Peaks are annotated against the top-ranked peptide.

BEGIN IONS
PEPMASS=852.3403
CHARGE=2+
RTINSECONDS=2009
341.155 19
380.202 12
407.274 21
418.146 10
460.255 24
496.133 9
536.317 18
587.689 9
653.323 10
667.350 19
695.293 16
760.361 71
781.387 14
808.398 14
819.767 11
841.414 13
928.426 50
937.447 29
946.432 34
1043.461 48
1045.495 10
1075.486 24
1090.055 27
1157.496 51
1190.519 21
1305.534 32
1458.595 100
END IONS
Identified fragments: 1458.595 y12 | 1157.496 y9 | 928.426 y7 | 1043.461 y8 | 407.274 y3 | 667.350 y5 | 536.317 y4 | 841.414 y6 | 418.146 b4
Candidate peptides: {"MNGDENDSC(pam)MEFLK": 0.75}

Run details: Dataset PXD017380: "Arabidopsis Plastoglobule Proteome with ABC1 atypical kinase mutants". Taxon: Arabidopsis thaliana. Recorded for this sample: strain: Col-0; time: 2.5 weeks growth; medium: soil, 16 hour photoperiod. The digesting enzyme was trypsin. Run on Q Exactive.